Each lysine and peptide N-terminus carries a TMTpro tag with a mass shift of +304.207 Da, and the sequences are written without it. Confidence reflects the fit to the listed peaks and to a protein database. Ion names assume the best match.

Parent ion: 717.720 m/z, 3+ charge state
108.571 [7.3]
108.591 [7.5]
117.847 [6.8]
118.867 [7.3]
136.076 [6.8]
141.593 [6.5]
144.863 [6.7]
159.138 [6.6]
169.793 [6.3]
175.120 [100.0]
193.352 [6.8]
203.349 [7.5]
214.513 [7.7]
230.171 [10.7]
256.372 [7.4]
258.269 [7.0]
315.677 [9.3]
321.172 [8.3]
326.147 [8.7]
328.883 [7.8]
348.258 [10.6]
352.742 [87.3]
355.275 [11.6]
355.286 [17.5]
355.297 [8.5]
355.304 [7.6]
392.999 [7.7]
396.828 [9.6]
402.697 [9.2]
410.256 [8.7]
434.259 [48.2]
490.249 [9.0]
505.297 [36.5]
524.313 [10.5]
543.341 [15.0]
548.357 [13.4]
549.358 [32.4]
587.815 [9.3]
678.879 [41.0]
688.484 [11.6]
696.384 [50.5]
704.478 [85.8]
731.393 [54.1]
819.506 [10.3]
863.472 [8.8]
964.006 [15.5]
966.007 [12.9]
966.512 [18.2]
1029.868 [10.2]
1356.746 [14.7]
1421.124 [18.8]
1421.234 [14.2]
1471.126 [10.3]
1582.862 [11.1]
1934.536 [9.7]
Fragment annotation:
175.12: y1
352.74: y3^2
410.26: y4^2
434.26: b1
505.30: b2
524.31: y6^2
696.38: p-CH4SO^3
704.48: y3
731.39: b4
819.51: y4
1356.75: y9-CH4SO
Best candidate: EAPEPM[Oxidation]ELDDPKR
P(correct): 99%
PTMs: oxidation on M6
Molecular formula: C80[13C]14H153N19[15N]4O31S
Backbone bonds with an ion: 7 of 12
Observed mass: 2150.138 Da

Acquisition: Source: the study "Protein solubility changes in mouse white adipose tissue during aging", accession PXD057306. In terms of species, the sample is from Mus musculus. Conditions of this sample: run type: fraction series; material: white adipose tissue; fraction: basic pH reverse phase fraction 12. The protein sample was treated with trypsin for digestion. The fragmentation method was HCD, and the measurements were made on Q Exactive HF.